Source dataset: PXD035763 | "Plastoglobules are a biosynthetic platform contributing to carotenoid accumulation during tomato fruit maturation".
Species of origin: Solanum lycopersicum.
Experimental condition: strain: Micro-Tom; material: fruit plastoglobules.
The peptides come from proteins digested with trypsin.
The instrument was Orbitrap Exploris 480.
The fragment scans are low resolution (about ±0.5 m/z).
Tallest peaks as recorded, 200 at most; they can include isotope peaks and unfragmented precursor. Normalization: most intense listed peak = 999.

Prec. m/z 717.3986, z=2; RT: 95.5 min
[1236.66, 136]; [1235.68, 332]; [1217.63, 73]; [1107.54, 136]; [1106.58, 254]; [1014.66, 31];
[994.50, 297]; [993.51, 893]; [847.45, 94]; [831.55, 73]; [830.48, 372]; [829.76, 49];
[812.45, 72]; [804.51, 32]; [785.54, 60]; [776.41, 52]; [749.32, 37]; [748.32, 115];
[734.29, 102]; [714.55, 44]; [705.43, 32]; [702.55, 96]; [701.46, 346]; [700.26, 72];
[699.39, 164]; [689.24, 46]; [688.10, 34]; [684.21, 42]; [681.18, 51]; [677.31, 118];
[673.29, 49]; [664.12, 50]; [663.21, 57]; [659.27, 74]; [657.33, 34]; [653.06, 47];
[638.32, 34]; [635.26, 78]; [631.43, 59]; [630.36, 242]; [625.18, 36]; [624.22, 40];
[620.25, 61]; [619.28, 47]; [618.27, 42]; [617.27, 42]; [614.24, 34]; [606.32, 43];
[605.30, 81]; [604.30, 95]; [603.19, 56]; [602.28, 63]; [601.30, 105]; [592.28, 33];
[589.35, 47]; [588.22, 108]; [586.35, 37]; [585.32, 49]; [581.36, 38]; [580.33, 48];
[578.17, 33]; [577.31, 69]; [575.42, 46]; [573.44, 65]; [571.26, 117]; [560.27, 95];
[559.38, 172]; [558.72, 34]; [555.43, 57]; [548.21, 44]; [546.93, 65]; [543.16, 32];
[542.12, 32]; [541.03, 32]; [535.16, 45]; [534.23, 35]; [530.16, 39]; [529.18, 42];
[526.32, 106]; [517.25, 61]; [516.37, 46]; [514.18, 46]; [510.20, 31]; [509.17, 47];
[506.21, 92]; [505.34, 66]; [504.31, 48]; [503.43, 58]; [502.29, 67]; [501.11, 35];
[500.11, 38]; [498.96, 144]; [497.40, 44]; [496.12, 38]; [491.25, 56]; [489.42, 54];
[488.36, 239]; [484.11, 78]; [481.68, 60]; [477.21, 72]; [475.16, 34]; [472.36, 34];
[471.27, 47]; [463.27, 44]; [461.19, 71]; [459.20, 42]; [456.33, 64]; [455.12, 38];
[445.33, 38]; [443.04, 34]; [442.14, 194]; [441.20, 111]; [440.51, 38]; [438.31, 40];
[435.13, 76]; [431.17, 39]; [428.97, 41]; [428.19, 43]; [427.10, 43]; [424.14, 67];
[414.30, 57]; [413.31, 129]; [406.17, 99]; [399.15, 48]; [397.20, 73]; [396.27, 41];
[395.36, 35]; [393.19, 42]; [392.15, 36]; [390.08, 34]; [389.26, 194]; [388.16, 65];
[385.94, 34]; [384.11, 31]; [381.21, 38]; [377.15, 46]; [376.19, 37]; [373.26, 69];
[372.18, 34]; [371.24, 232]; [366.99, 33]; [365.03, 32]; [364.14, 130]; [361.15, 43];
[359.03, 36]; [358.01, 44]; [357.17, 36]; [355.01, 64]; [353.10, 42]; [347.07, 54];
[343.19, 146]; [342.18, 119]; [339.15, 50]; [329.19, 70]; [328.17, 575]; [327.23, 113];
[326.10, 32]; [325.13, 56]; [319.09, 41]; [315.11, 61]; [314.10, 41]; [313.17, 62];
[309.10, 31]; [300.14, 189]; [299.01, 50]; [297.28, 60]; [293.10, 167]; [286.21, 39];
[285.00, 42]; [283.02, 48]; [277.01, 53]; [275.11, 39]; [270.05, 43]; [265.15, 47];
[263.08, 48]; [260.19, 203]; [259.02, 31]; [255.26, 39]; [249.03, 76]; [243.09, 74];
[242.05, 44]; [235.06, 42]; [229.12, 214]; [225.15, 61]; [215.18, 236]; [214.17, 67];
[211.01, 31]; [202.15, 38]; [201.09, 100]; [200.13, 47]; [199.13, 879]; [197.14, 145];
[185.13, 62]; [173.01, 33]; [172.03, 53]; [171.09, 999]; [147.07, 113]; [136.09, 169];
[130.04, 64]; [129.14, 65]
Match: VVEIYEAAAVEIK
Confidence: 0.99
Elemental formula: C66H108N14O21
Theoretical neutral mass: 1432.7813 Da
Error: +0.9 ppm
Intensity explained: 45%
Cleavages seen: 11 of 12
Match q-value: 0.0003
Protein's organism: Solanum lycopersicum
Stretches of unproven order: none
Matched peaks: 129.14 y1-H2O, 136.09 imm Y, 147.07 y1, 171.09 a2, 199.13 b2, 260.19 y2, 300.14 a3, 328.17 b3, 371.24 y3-H2O, 389.26 y3, 390.08 y3 13C, 413.31 a4, 441.20 b4, 488.36 y4, 489.42 y4 13C, 559.38 y5, 604.30 b5, 630.36 y6, 631.43 y6 13C, 701.46 y7, 702.55 y7 13C, 804.51 b7, 812.45 y8-H2O, 830.48 y8, 831.55 y8 13C, 847.45 a8, 993.51 y9, 994.50 y9 13C, 1106.58 y10, 1107.54 y10 13C, 1217.63 y11-H2O, 1235.68 y11, 1236.66 y11 13C